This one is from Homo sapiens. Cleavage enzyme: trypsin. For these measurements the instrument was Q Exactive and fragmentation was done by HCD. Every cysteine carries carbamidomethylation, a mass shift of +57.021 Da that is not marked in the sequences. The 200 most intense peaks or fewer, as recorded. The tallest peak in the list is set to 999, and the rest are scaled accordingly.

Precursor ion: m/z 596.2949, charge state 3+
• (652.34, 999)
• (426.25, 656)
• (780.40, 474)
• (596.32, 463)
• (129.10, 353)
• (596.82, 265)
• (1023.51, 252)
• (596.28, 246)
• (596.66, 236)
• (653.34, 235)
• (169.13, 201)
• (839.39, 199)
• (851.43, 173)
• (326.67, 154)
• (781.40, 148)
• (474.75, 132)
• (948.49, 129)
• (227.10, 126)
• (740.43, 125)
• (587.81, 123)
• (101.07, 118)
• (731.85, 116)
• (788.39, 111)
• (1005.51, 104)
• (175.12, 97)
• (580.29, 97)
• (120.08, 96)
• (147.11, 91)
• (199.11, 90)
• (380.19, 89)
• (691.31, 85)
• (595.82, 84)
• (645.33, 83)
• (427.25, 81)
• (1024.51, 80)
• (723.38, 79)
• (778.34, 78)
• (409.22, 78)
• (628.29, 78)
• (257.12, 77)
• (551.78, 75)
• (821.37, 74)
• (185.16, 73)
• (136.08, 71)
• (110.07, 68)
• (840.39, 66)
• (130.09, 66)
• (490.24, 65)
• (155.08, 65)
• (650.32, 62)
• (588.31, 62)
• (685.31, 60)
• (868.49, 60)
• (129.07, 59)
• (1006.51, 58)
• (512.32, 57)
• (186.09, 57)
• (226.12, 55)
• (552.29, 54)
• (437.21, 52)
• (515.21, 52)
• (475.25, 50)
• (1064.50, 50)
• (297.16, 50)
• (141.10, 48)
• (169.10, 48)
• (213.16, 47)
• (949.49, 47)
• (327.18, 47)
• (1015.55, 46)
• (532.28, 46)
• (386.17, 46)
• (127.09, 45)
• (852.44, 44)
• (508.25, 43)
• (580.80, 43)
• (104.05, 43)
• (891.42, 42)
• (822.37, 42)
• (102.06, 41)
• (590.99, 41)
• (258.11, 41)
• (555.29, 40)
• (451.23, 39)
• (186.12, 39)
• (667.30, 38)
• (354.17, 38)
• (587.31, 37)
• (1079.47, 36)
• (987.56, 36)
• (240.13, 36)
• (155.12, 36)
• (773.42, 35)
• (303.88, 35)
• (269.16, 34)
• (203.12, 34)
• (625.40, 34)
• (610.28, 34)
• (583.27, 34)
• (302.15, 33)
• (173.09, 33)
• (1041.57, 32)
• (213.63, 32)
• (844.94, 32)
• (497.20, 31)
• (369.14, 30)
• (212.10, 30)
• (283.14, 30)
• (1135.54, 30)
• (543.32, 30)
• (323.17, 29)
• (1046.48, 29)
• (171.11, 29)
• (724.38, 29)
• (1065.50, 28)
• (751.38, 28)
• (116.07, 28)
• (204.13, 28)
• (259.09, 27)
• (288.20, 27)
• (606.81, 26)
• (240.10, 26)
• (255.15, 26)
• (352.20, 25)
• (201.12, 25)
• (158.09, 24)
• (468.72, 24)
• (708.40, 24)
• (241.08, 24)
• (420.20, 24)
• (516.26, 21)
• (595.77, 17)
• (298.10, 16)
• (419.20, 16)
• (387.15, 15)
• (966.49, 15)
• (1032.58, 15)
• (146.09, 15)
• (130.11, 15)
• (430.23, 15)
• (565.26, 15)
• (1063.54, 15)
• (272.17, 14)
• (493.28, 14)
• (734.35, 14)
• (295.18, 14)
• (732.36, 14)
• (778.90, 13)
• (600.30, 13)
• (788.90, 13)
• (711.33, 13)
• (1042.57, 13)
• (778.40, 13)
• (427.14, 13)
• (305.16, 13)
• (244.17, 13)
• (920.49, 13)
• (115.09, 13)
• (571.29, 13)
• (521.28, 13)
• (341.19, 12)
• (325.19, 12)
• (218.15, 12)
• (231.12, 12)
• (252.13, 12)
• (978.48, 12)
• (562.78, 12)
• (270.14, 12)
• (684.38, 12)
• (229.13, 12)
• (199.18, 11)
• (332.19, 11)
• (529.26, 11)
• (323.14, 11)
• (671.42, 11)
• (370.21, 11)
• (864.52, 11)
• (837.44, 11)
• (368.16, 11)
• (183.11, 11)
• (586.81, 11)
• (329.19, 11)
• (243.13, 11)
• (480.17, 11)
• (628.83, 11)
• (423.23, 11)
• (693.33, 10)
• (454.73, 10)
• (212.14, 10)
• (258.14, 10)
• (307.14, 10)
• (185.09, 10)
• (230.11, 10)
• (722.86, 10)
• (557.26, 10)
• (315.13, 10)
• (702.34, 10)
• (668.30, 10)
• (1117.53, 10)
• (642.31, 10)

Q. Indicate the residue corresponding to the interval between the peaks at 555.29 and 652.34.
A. The interval measures 97.05 and matches proline (P), residue mass 97.05.

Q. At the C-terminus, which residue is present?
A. Arginine (R).

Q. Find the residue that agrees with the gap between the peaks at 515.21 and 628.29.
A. The match is leucine or isoleucine (L/I): gap 113.08, residue mass 113.08.

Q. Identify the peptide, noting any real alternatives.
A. AGQEELGPGPAGAPEPGPR (0.99)

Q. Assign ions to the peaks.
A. 101.07 -> a2; 102.06 -> immonium E; 127.09 -> internal GP-CO; 129.07 -> b2; 141.10 -> internal PA-CO; 155.08 -> internal GP; 158.09 -> y1-NH3; 169.10 -> internal PA; 171.11 -> internal LG; 175.12 -> y1; 186.09 -> internal GQ; 199.11 -> internal PE-CO; 212.10 -> internal GPG; 213.63 -> y4^2; 226.12 -> internal GPA; 227.10 -> internal PE; 229.13 -> a3; 230.11 -> internal QE-CO; 240.10 -> b3-NH3; 241.08 -> internal EE-H2O; 243.13 -> internal EL; 252.13 -> internal PGP; 255.15 -> y2-NH3; 257.12 -> b3; 258.11 -> internal QE; 259.09 -> internal EE; 272.17 -> y2; 283.14 -> internal GPAG; 297.16 -> internal PAGA; 315.13 -> internal GQE; 323.17 -> internal PGPA; 325.19 -> internal LGPG; 326.67 -> y6^2; 327.18 -> y6^2 M+1; 329.19 -> y3; 368.16 -> b4-H2O; 369.14 -> b4-NH3; 380.19 -> internal PGPAG; 386.17 -> b4; 387.15 -> internal QEE; 409.22 -> y4-NH3; 426.25 -> y4; 427.25 -> y4 M+1; 451.23 -> internal PGPAGA; 474.75 -> y10^2; 475.25 -> y10^2 M+1; 497.20 -> b5-H2O; 515.21 -> b5; 551.78 -> y12^2; 552.29 -> y12^2 M+1; 555.29 -> y5; 571.29 -> y13-H2O^2; 580.29 -> y13^2; 580.80 -> y13^2 M+1; 600.30 -> a6; 610.28 -> b6-H2O; 628.29 -> b6; 652.34 -> y6; 653.34 -> y6 M+1; 667.30 -> b7-H2O; 685.31 -> b7; 723.38 -> y7; 724.38 -> y7 M+1; 780.40 -> y8; 781.40 -> y8 M+1; 821.37 -> b9-H2O; 822.37 -> b9-H2O M+1; 839.39 -> b9; 840.39 -> b9 M+1; 851.43 -> y9; 852.44 -> y9 M+1; 948.49 -> y10; 949.49 -> y10 M+1; 1005.51 -> y11; 1006.51 -> y11 M+1; 1046.48 -> b12-H2O; 1064.50 -> b12; 1065.50 -> b12 M+1; 1117.53 -> b13-H2O; 1135.54 -> b13

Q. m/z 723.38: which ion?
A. The peak at m/z 723.38 belongs to y7, i.e. the last 7 residues (APEPGPR), charge 1+.

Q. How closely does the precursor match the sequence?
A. The expected m/z is 596.2955, making the error -1.0 ppm.

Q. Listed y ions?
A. y1, y2, y3, y4, y5, y6, y7, y8, y9, y10, y11, y12 and y13.